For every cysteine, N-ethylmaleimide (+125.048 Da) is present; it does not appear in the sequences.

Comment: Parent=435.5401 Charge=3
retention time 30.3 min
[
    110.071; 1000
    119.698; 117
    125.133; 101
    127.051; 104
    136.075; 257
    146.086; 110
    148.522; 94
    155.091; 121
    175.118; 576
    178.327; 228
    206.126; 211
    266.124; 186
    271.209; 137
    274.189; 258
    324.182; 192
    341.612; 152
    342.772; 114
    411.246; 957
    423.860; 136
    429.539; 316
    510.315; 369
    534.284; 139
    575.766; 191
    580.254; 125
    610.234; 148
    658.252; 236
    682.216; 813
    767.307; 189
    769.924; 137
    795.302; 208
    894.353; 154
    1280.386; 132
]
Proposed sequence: HQGGYDIVHVR, carrying an aluminium ion in place of three protons (+23.958 Da) at an undetermined site 90%
Peak identities:
- imm(H), 110.071
- imm(Y), 136.075
- y(1), 175.118
- y(3)²⁺, 206.126
- b(2), 266.124
- y(2), 274.189
- b(6)²⁺, 341.612
- y(3), 411.246
- prec-H2O³⁺, 429.539
- y(4), 510.315
- y(10)-NH3²⁺, 575.766
- b(6), 682.216
- a(7), 767.307
- b(7), 795.302
- b(8), 894.353

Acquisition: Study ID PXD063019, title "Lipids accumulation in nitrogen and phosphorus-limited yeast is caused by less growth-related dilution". The study's record names Yarrowia lipolytica and Rhodotorula toruloides. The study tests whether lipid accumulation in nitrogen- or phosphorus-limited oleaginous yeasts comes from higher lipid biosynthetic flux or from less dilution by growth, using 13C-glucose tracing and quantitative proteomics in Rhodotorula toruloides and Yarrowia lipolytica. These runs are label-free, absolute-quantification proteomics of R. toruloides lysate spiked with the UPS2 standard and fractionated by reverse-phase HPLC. Conditions of this sample: strain: IFO0880; material: cells; method: label-free data-dependent acquisition, Orbitrap Fusion Lumos. Protease used: trypsin. Precursors were fragmented using HCD.